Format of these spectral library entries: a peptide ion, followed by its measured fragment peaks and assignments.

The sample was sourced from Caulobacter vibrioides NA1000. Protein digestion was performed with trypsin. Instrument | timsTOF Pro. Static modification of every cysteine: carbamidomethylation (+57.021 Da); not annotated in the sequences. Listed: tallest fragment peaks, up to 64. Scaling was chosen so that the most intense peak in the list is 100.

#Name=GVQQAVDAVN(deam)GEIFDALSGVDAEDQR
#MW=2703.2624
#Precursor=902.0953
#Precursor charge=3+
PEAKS
mz=251.151 intensity=10
mz=302.101 intensity=14 ann=internal N(deam)GE
mz=303.177 intensity=21 ann=y2
mz=325.187 intensity=10
mz=354.153 intensity=11
mz=418.209 intensity=22 ann=y3
mz=445.706 intensity=12
mz=488.725 intensity=30 ann=y9²⁺
mz=519.288 intensity=11
mz=545.271 intensity=11 ann=y10²⁺
mz=547.255 intensity=25 ann=y4
mz=583.318 intensity=60 ann=b6
mz=587.229 intensity=17
mz=614.754 intensity=12
mz=618.286 intensity=15 ann=y5
mz=619.278 intensity=12
mz=621.408 intensity=14
mz=643.912 intensity=11
mz=649.360 intensity=10
mz=677.297 intensity=9
mz=678.274 intensity=12
mz=696.291 intensity=12
mz=698.349 intensity=11 ann=b7
mz=718.440 intensity=11
mz=730.293 intensity=10
mz=733.307 intensity=26 ann=y6
mz=748.312 intensity=28
mz=791.404 intensity=13
mz=800.381 intensity=14
mz=808.869 intensity=11
mz=816.969 intensity=10
mz=821.769 intensity=11
mz=832.383 intensity=12 ann=y7
mz=840.460 intensity=9 ann=a9
mz=861.402 intensity=32 ann=y16²⁺
mz=868.454 intensity=86 ann=b9
mz=868.772 intensity=11
mz=887.411 intensity=9
mz=887.845 intensity=12
mz=889.400 intensity=45 ann=y8
mz=896.762 intensity=10
mz=903.975 intensity=12
mz=910.411 intensity=17 ann=y17-NH3²⁺
mz=919.407 intensity=16
mz=919.433 intensity=19
mz=926.053 intensity=9
mz=927.461 intensity=9
mz=976.430 intensity=100 ann=y9
mz=1017.033 intensity=12
mz=1034.077 intensity=9
mz=1034.449 intensity=10
mz=1037.518 intensity=10
mz=1081.546 intensity=10
mz=1082.192 intensity=9
mz=1102.515 intensity=10 ann=y21-NH3²⁺
mz=1111.025 intensity=15 ann=y21²⁺
mz=1186.617 intensity=16
mz=1282.627 intensity=11 ann=b13
mz=1423.676 intensity=10
mz=1536.744 intensity=32
mz=1737.903 intensity=34
mz=2048.061 intensity=41
mz=2373.225 intensity=53
mz=2599.347 intensity=73
Match confidence: probable, 95%

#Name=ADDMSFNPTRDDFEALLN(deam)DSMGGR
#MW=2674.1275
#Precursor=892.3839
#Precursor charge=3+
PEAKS
mz=314.165 intensity=2
mz=420.204 intensity=4 ann=y4
mz=507.164 intensity=4
mz=507.236 intensity=5 ann=y5
mz=518.188 intensity=3
mz=583.270 intensity=2
mz=591.245 intensity=2
mz=617.262 intensity=3
mz=622.239 intensity=5
mz=622.258 intensity=8 ann=y6
mz=642.791 intensity=2
mz=656.815 intensity=2
mz=667.248 intensity=3 ann=b6
mz=674.249 intensity=3
mz=683.273 intensity=8 ann=b12²⁺
mz=705.893 intensity=2
mz=710.255 intensity=2
mz=737.288 intensity=100 ann=y7
mz=748.902 intensity=2
mz=757.311 intensity=2
mz=763.339 intensity=5
mz=781.275 intensity=4 ann=b7
mz=781.297 intensity=2
mz=791.824 intensity=3
mz=838.028 intensity=2
mz=842.851 intensity=3
mz=847.337 intensity=2
mz=847.840 intensity=3 ann=b15-H2O²⁺
mz=850.370 intensity=47 ann=y8
mz=852.361 intensity=4
mz=856.846 intensity=30 ann=b15²⁺
mz=857.872 intensity=3
mz=882.013 intensity=2
mz=884.696 intensity=2
mz=886.076 intensity=3
mz=886.128 intensity=2
mz=886.378 intensity=2 ann=prec-H2O³⁺
mz=905.382 intensity=9
mz=913.389 intensity=30 ann=b16²⁺
mz=913.912 intensity=2
mz=947.932 intensity=7 ann=y17²⁺
mz=949.445 intensity=4
mz=955.930 intensity=4
mz=960.428 intensity=5
mz=963.456 intensity=14 ann=y9
mz=975.411 intensity=6
mz=1012.462 intensity=2
mz=1036.494 intensity=3
mz=1108.059 intensity=2
mz=1357.615 intensity=4
mz=1641.650 intensity=22 ann=b14
mz=1697.778 intensity=6
mz=1712.681 intensity=57 ann=b15
mz=1721.762 intensity=4
mz=1797.786 intensity=12 ann=y16
mz=1938.857 intensity=28 ann=b17
mz=2008.896 intensity=14 ann=y18
mz=2157.964 intensity=5
mz=2242.990 intensity=5
mz=2243.006 intensity=7 ann=y20
mz=2673.353 intensity=8
mz=2676.197 intensity=8
mz=2677.158 intensity=14
mz=2678.322 intensity=8
Match confidence: secure, 99%

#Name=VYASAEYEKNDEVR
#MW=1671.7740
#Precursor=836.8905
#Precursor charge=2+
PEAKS
mz=235.142 intensity=2 ann=a2
mz=263.138 intensity=4 ann=b2
mz=274.185 intensity=4 ann=y2
mz=304.131 intensity=1 ann=internal YAS-H2O
mz=322.139 intensity=2 ann=internal YAS
mz=334.179 intensity=2 ann=b3
mz=375.163 intensity=1
mz=403.199 intensity=1 ann=b4-H2O
mz=403.229 intensity=6 ann=y3
mz=492.243 intensity=1 ann=b5
mz=518.254 intensity=1 ann=y4
mz=522.219 intensity=2
mz=591.777 intensity=1
mz=621.286 intensity=2 ann=b6
mz=626.794 intensity=1 ann=y10²⁺
mz=632.300 intensity=4 ann=y5
mz=670.299 intensity=1 ann=y11²⁺
mz=696.829 intensity=1 ann=y12-H2O²⁺
mz=705.825 intensity=3 ann=y12²⁺
mz=760.393 intensity=5 ann=y6
mz=786.354 intensity=3
mz=787.863 intensity=2
mz=871.431 intensity=1 ann=y7-H2O
mz=889.442 intensity=6 ann=y7
mz=1052.501 intensity=6 ann=y8
mz=1181.544 intensity=8 ann=y9
mz=1252.579 intensity=1 ann=y10
mz=1339.621 intensity=11 ann=y11
mz=1410.661 intensity=1 ann=y12
mz=1411.652 intensity=6
mz=1654.773 intensity=4
mz=1672.780 intensity=100 ann=prec
mz=1672.944 intensity=1
Match confidence: secure, 99%

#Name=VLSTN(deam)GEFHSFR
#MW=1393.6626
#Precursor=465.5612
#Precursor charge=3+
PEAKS
mz=274.146 intensity=9
mz=307.103 intensity=7
mz=319.130 intensity=10
mz=322.187 intensity=7 ann=y2
mz=326.219 intensity=13
mz=329.663 intensity=8
mz=347.173 intensity=17 ann=y5²⁺
mz=372.186 intensity=7
mz=373.158 intensity=9
mz=375.202 intensity=6
mz=376.147 intensity=6
mz=385.134 intensity=7
mz=386.158 intensity=6
mz=391.604 intensity=9
mz=399.186 intensity=7
mz=407.688 intensity=9
mz=409.219 intensity=100 ann=y3
mz=411.705 intensity=10 ann=y6²⁺
mz=431.160 intensity=8
mz=440.209 intensity=30 ann=y7²⁺
mz=448.144 intensity=9
mz=448.217 intensity=7
mz=473.236 intensity=6
mz=504.207 intensity=7
mz=516.284 intensity=9
mz=523.223 intensity=7
mz=528.262 intensity=6 ann=y4-H2O
mz=538.161 intensity=8
mz=539.241 intensity=31 ann=y9-H2O²⁺
mz=546.283 intensity=75 ann=y4
mz=558.230 intensity=6
mz=560.241 intensity=7
mz=561.280 intensity=7
mz=565.215 intensity=7
mz=566.243 intensity=8
mz=569.273 intensity=11
mz=573.759 intensity=9
mz=574.249 intensity=10
mz=574.742 intensity=9
mz=584.238 intensity=7
mz=584.269 intensity=6
mz=588.748 intensity=7
mz=591.768 intensity=7 ann=y10²⁺
mz=597.375 intensity=7
mz=615.300 intensity=6
mz=635.804 intensity=7
mz=658.175 intensity=6
mz=660.351 intensity=6
mz=668.344 intensity=12
mz=693.352 intensity=40 ann=y5
mz=705.296 intensity=6
mz=755.387 intensity=6
mz=792.335 intensity=6
mz=806.367 intensity=8
mz=822.405 intensity=13 ann=y6
mz=861.418 intensity=6 ann=y7-H2O
mz=862.384 intensity=14 ann=y7-NH3
mz=879.404 intensity=28 ann=y7
mz=948.427 intensity=7
mz=976.423 intensity=23 ann=y8-H2O
mz=994.427 intensity=61
mz=994.435 intensity=32
mz=994.441 intensity=66 ann=y8
mz=1095.494 intensity=48 ann=y9
Match confidence: secure, 98%